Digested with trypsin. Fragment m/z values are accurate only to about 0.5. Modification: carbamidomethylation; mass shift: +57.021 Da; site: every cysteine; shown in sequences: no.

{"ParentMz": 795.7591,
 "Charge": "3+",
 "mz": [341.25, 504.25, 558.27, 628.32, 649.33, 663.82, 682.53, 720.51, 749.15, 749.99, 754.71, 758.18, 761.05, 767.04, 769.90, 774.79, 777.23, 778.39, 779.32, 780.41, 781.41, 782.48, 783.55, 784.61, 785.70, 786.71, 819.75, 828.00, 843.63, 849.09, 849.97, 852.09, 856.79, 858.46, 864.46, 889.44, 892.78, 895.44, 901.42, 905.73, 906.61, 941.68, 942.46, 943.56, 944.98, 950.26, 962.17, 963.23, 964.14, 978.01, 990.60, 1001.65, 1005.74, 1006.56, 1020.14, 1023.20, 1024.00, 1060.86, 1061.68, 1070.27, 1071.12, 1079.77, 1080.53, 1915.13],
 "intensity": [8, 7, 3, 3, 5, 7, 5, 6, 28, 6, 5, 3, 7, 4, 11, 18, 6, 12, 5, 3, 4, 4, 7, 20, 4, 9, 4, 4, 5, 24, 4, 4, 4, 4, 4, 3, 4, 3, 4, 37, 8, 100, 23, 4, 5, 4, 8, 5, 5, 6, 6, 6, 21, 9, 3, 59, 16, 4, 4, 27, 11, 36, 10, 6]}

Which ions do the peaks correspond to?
{"663.82": "y11(2+)", "720.51": "y12(2+) +L", "749.15": "y13(2+) +G", "784.61": "y14(2+) +A", "849.09": "y15(2+) +E", "905.73": "y16(2+) +L", "962.17": "y17(2+) +L", "1005.74": "y18(2+) +S", "1070.27": "y19(2+) +E", "889.44": "b8", "941.68": "b17(2+)", "558.27": "b5-H2O"}

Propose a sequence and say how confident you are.
1. M[Oxidation]VESLLEAGLPEIIKENLSQR (99%)

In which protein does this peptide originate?
28S ribosomal protein S22, mitochondrial (A0A8W8MUT8), residues 336 to 356; it is shared, with other genes numbering 2.